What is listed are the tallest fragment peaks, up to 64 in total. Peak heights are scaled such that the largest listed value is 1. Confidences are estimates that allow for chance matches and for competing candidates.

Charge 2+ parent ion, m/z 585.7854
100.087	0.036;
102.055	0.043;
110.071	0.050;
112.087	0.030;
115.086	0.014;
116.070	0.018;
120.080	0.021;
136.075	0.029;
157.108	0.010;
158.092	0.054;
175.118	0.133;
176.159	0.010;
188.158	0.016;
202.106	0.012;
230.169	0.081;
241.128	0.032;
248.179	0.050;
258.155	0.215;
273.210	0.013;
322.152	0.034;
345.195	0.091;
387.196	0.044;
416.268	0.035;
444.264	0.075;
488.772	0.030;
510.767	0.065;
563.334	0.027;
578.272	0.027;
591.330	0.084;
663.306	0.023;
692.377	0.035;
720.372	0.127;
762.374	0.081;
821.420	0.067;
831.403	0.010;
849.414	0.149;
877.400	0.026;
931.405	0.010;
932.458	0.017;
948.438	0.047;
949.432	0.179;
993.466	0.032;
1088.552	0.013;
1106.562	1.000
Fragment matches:
y1	175.118
y2	322.152
b1	345.195
b2	444.264
b3	591.330
b4	720.372
b5	849.414
y1-H2O	157.108
y1-NH3	158.092
y2-CH4SO	258.155
y3-CH4SO	387.196
y5-CH4SO	663.306
y6-CH4SO	762.374
b5-H2O	831.403
a2	416.268
a3	563.334
a4	692.377
a5	821.420
imm E	102.055
imm R-NH3	112.087
imm F	120.080
cleaved tag	230.169
Call: [TMT6plex]-DVFEEM[Oxidation]R, probability 0.99
Formula: C47[13C]4H80N11[15N]O17S
Mass error: -2.3 ppm
Explained intensity: 46%
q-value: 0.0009
Source protein: Coatomer subunit beta' (NEMVEDRAFT_v1g239070, A7RL77)
Location: 833-839
Precursor neutral mass: 1169.556 Da
Order not fixed by the main ion series: none

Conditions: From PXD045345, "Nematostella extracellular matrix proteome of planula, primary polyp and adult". Organism(s): Nematostella vectensis. Sample conditions: material: decellularized mesoglea (extracellular matrix). The proteins were cleaved with trypsin. MS used: Q Exactive.